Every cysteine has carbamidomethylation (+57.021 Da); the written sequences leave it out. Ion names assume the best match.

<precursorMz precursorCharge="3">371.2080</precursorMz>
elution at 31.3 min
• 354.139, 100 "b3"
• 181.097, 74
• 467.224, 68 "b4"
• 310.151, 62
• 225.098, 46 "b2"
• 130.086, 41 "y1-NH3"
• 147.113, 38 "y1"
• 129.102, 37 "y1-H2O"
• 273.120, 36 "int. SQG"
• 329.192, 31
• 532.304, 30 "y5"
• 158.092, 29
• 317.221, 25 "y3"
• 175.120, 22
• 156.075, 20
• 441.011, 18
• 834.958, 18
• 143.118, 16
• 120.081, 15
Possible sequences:
  SHEIISQGLK, firm
Elemental formula: C48H82N14O16; Theoretical neutral mass: 1110.6033 Da; Error: -1.0 ppm; Share of listed intensity explained: 58%; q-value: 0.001; Organism: Cupriavidus metallidurans; Observed mass: 1110.602 Da; Order not fixed by the main ion series: S1-H2, S6-Q7, G8-L9

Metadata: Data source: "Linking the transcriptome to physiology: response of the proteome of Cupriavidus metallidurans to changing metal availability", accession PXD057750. The sample under study is from Cupriavidus metallidurans CH34. Recorded for this sample: medium: Tris-buffered mineral salt medium with sodium gluconate. Peptides were produced with trypsin as the protease. Tandem mass spectra were obtained on Orbitrap Exploris 480 by means of HCD fragmentation.